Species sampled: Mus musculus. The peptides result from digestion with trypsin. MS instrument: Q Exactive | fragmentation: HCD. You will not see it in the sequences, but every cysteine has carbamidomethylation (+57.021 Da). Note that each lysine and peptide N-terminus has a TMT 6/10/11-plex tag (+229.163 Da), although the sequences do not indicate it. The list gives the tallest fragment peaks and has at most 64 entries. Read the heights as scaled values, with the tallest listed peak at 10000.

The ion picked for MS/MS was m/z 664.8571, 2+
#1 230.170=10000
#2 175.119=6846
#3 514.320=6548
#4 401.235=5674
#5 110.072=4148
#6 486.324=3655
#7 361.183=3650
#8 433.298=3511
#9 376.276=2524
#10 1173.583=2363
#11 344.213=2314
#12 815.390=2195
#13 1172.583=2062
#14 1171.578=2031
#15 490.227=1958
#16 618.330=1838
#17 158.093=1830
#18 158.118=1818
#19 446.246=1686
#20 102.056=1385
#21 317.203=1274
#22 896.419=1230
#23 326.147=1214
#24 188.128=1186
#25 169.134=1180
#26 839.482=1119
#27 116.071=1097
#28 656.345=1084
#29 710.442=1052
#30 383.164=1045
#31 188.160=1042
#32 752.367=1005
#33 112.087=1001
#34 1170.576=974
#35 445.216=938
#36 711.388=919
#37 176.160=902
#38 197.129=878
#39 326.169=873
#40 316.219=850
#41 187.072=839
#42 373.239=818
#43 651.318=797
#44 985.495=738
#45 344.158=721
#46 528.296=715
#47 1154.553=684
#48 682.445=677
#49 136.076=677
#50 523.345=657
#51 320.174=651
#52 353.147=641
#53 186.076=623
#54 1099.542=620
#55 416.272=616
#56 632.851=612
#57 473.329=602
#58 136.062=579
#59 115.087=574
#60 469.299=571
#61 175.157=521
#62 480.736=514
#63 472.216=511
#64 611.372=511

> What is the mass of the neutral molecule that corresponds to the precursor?
1327.700 Da = 2 × (m/z − 1.00728).

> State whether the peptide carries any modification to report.
Yes, this peptide carries deamidation on Q6.

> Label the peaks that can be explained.
175.119 -> y1; 361.183 -> y3; 490.227 -> y4; 815.390 -> y7; 985.495 -> y9; 344.213 -> b1; 401.235 -> b2; 514.320 -> b3; 611.372 -> b4; 710.442 -> b5; 839.482 -> b6; 158.093 -> y1-NH3; 344.158 -> y3-NH3; 472.216 -> y4-H2O; 316.219 -> a1; 373.239 -> a2; 486.324 -> a3; 682.445 -> a5; 656.345 -> precursor-NH3++; 169.134 -> int PV-CO; 187.072 -> int EG; 197.129 -> int PV; 326.169 -> int PVQ[Deamidated]; 102.056 -> imm. E; 112.087 -> imm. R-NH3; 230.170 -> tag ion

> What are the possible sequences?
1. NGLPVQ[Deamidated]EGER | almost certain

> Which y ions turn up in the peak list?
y1, y3, y4, y7 and y9.